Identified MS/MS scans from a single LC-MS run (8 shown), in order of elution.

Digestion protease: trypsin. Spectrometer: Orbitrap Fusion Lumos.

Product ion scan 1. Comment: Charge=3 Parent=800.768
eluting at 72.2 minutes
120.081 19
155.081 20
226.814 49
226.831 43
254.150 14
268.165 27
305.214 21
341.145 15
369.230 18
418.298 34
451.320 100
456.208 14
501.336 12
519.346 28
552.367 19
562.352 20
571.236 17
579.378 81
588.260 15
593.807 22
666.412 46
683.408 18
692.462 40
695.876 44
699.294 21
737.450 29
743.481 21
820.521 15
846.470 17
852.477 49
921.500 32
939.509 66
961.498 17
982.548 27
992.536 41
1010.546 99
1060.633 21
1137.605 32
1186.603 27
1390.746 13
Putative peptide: (tmtpro)-LTFADSAPGVSDDQLQK(tmtpro)
Confidence: 99%
Molecular formula: C93[13C]14H172N22[15N]4O35; Matched intensity: 72%; Cleavages seen: 12 of 16
Fragment assignments:
120.081 19 immonium F
155.081 20 PG internal
226.814 49 ?
226.831 43 ?
254.150 14 PGV internal
268.165 27 ?
305.214 21 whole tag
341.145 15 ?
369.230 18 ?
418.298 34 b1
451.320 100 y1
456.208 14 PGVSD internal
501.336 12 b2-H2O
519.346 28 b2
552.367 19 ?
562.352 20 y2-NH3
571.236 17 PGVSDD internal
579.378 81 y2
588.260 15 ?
593.807 22 ?
666.412 46 b3
683.408 18 ?
692.462 40 y3
695.876 44 y10(2+)
699.294 21 ?
737.450 29 b4
743.481 21 ?
820.521 15 y4
846.470 17 ?
852.477 49 b5
921.500 32 b6-H2O
939.509 66 b6
961.498 17 ?
982.548 27 a7
992.536 41 b7-H2O
1010.546 99 b7
1060.633 21 ?
1137.605 32 y7
1186.603 27 ?
1390.746 13 y10

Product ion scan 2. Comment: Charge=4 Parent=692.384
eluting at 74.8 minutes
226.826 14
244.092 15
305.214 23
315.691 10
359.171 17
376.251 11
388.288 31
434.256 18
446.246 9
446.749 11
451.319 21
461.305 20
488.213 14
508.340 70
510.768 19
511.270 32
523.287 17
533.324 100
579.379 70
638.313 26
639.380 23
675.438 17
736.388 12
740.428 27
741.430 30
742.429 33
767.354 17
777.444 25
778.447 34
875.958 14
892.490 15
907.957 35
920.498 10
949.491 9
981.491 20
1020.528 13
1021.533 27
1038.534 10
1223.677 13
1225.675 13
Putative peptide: (tmtpro)-AM(ox)DEQGK(tmtpro)SLDDFLIK(tmtpro)Q
Confidence: 99%
Molecular formula: C103[13C]21H203N23[15N]6O38S; Matched intensity: 29%; Cleavages seen: 8 of 15
Fragment assignments:
226.826 14 ?
244.092 15 ?
305.214 23 whole tag
315.691 10 ?
359.171 17 ?
376.251 11 b1
388.288 31 ?
434.256 18 ?
446.246 9 ?
446.749 11 ?
451.319 21 ?
461.305 20 ?
488.213 14 ?
508.340 70 ?
510.768 19 ?
511.270 32 ?
523.287 17 b2
533.324 100 ?
579.379 70 y2
638.313 26 b3
639.380 23 y8-H2O(2+)
675.438 17 y3-NH3
736.388 12 b8(2+)
740.428 27 ?
741.430 30 ?
742.429 33 ?
767.354 17 b4
777.444 25 ?
778.447 34 ?
875.958 14 ?
892.490 15 ?
907.957 35 b11(2+)
920.498 10 ?
949.491 9 ?
981.491 20 b12(2+)
1020.528 13 ?
1021.533 27 ?
1038.534 10 ?
1223.677 13 ?
1225.675 13 ?

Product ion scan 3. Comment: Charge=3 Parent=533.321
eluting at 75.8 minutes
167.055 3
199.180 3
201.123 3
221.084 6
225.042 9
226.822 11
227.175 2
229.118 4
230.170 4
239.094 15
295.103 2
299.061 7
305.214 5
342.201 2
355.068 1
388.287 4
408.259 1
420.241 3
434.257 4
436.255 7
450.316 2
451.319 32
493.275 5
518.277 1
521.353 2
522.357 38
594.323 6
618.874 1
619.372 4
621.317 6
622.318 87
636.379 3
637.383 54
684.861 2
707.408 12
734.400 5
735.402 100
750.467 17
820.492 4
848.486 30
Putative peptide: (tmtpro)-MGEIIIDAK(tmtpro)
Confidence: 99%
Molecular formula: C59[13C]14H126N12[15N]4O20S; Matched intensity: 82%; Cleavages seen: 8 of 8
Fragment assignments:
167.055 3 ?
199.180 3 II-CO internal
201.123 3 ID-CO internal
221.084 6 ?
225.042 9 ?
226.822 11 ?
227.175 2 II internal
229.118 4 ID internal
230.170 4 ?
239.094 15 ?
295.103 2 ?
299.061 7 ?
305.214 5 whole tag
342.201 2 IID internal
355.068 1 ?
388.287 4 ?
408.259 1 a1
420.241 3 ?
434.257 4 ?
436.255 7 b1
450.316 2 ?
451.319 32 y1
493.275 5 b2
518.277 1 ?
521.353 2 ?
522.357 38 y2
594.323 6 a3
618.874 1 ?
619.372 4 y3-H2O
621.317 6 ?
622.318 87 b3
636.379 3 ?
637.383 54 y3
684.861 2 ?
707.408 12 a4
734.400 5 ?
735.402 100 b4
750.467 17 y4
820.492 4 a5
848.486 30 b5

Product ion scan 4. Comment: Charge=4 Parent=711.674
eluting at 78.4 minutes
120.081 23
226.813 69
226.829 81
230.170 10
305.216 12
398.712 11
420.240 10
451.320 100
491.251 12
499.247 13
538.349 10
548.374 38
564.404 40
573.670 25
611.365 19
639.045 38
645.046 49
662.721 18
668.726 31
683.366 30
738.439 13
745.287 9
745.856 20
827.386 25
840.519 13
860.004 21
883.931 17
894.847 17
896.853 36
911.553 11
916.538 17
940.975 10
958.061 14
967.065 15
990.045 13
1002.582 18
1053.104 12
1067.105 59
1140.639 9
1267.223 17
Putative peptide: (tmtpro)-K(tmtpro)VEERELPELTAEFIK(tmtpro)
Confidence: 90%
Molecular formula: C111[13C]21H218N24[15N]6O37; Matched intensity: 49%; Cleavages seen: 7 of 15
Fragment assignments:
120.081 23 immonium F
226.813 69 ?
226.829 81 ?
230.170 10 ?
305.216 12 whole tag
398.712 11 ?
420.240 10 ?
451.320 100 y1
491.251 12 ?
499.247 13 ?
538.349 10 ?
548.374 38 ?
564.404 40 y2
573.670 25 b9(3+)
611.365 19 b10(3+)
639.045 38 ?
645.046 49 b11(3+)
662.721 18 ?
668.726 31 b12(3+)
683.366 30 ?
738.439 13 b7-NH3(2+)
745.287 9 ?
745.856 20 ?
827.386 25 ?
840.519 13 y4
860.004 21 b9(2+)
883.931 17 ?
894.847 17 ?
896.853 36 ?
911.553 11 y5
916.538 17 b10(2+)
940.975 10 ?
958.061 14 b11-H2O(2+)
967.065 15 b11(2+)
990.045 13 ?
1002.582 18 b12(2+)
1053.104 12 ?
1067.105 59 b13(2+)
1140.639 9 b14(2+)
1267.223 17 ?

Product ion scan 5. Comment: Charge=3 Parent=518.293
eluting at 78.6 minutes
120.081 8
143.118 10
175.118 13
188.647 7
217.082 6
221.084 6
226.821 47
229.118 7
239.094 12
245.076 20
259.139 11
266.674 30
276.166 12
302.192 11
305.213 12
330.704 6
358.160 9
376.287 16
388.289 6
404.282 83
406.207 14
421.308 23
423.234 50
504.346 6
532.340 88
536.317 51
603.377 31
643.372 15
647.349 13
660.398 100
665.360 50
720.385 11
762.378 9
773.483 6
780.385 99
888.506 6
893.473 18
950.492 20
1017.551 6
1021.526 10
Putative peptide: (tmtpro)-VQAGLDEIFTR
Confidence: 99%
Molecular formula: C63[13C]7H114N16[15N]2O21; Matched intensity: 82%; Cleavages seen: 10 of 10
Fragment assignments:
120.081 8 immonium F
143.118 10 ?
175.118 13 y1
188.647 7 ?
217.082 6 DE-CO internal
221.084 6 ?
226.821 47 ?
229.118 7 LD internal
239.094 12 ?
245.076 20 DE internal
259.139 11 y2-NH3
266.674 30 ?
276.166 12 y2
302.192 11 ?
305.213 12 whole tag
330.704 6 ?
358.160 9 LDE internal
376.287 16 a1
388.289 6 ?
404.282 83 b1
406.207 14 y3-NH3
421.308 23 ?
423.234 50 y3
504.346 6 a2
532.340 88 b2
536.317 51 y4
603.377 31 b3
643.372 15 b4-NH3
647.349 13 y5-H2O
660.398 100 b4
665.360 50 y5
720.385 11 ?
762.378 9 y6-H2O
773.483 6 b5
780.385 99 y6
888.506 6 b6
893.473 18 y7
950.492 20 y8
1017.551 6 b7
1021.526 10 y9

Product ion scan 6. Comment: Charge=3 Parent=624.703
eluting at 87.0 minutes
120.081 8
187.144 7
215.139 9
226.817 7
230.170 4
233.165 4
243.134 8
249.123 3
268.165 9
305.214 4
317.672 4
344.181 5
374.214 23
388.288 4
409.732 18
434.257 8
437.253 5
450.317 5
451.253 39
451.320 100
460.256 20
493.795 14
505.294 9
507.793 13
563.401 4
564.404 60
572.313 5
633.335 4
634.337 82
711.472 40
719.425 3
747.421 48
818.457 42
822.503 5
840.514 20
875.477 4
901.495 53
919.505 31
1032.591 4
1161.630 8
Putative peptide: (tmtpro)-EAELATLEFLK(tmtpro)
Confidence: 99%
Molecular formula: C74[13C]14H144N14[15N]4O25; Matched intensity: 75%; Cleavages seen: 10 of 10
Fragment assignments:
120.081 8 immonium F
187.144 7 TL-CO internal
215.139 9 TL internal
226.817 7 ?
230.170 4 ?
233.165 4 ?
243.134 8 EL internal
249.123 3 ?
268.165 9 ?
305.214 4 whole tag
317.672 4 ?
344.181 5 TLE internal
374.214 23 ?
388.288 4 ?
409.732 18 ?
434.257 8 b1
437.253 5 ?
450.317 5 ?
451.253 39 ?
451.320 100 y1
460.256 20 ?
493.795 14 ?
505.294 9 b2
507.793 13 ?
563.401 4 ?
564.404 60 y2
572.313 5 ?
633.335 4 ?
634.337 82 b3
711.472 40 y3
719.425 3 a4
747.421 48 b4
818.457 42 b5
822.503 5 y4-H2O
840.514 20 y4
875.477 4 ?
901.495 53 b6-H2O
919.505 31 b6
1032.591 4 b7
1161.630 8 b8

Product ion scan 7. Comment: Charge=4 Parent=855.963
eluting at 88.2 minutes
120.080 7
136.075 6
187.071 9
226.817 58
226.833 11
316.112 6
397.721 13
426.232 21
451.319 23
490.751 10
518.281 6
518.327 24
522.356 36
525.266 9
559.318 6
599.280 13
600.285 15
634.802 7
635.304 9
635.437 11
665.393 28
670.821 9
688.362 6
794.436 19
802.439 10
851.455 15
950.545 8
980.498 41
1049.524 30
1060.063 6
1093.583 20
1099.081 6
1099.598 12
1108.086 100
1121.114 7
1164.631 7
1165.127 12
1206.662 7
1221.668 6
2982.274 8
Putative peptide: (tmtpro)-AAAFEGELIPASQIDRLATLPTYEEAIAR
Confidence: 90%
Molecular formula: C147[13C]7H247N37[15N]2O48; Matched intensity: 57%; Cleavages seen: 11 of 28
Fragment assignments:
120.080 7 immonium F
136.075 6 immonium Y
187.071 9 EG internal
226.817 58 ?
226.833 11 ?
316.112 6 EGE internal
397.721 13 ?
426.232 21 ?
451.319 23 ?
490.751 10 ?
518.281 6 ?
518.327 24 b3
522.356 36 ?
525.266 9 y9(2+)
559.318 6 y5
599.280 13 ?
600.285 15 ?
634.802 7 ?
635.304 9 ?
635.437 11 ?
665.393 28 b4
670.821 9 ?
688.362 6 y6
794.436 19 b5
802.439 10 y14(2+)
851.455 15 b6
950.545 8 ?
980.498 41 b7
1049.524 30 y9
1060.063 6 ?
1093.583 20 b8
1099.081 6 y20-H2O(2+)
1099.598 12 ?
1108.086 100 y20(2+)
1121.114 7 b19-H2O(2+)
1164.631 7 y21(2+)
1165.127 12 y21(2+) isotope
1206.662 7 b9
1221.668 6 ?
2982.274 8 ?

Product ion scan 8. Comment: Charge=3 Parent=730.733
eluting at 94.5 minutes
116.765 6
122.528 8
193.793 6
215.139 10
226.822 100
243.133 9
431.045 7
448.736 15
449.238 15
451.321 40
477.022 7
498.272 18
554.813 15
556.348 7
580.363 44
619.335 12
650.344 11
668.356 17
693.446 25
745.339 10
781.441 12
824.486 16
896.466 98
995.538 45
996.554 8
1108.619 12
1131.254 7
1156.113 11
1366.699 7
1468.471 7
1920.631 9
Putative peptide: (tmtpro)-EFSIDVLEEMLEK(tmtpro)
Confidence: 99%
Molecular formula: C86[13C]14H162N16[15N]4O31S; Matched intensity: 56%; Cleavages seen: 9 of 12
Fragment assignments:
116.765 6 ?
122.528 8 ?
193.793 6 ?
215.139 10 LE-CO internal
226.822 100 ?
243.133 9 LE internal
431.045 7 ?
448.736 15 ?
449.238 15 ?
451.321 40 y1
477.022 7 ?
498.272 18 ?
554.813 15 ?
556.348 7 ?
580.363 44 y2
619.335 12 ?
650.344 11 b3-H2O
668.356 17 b3
693.446 25 y3
745.339 10 ?
781.441 12 b4
824.486 16 y4
896.466 98 b5
995.538 45 b6
996.554 8 ?
1108.619 12 b7
1131.254 7 ?
1156.113 11 ?
1366.699 7 b9
1468.471 7 ?
1920.631 9 ?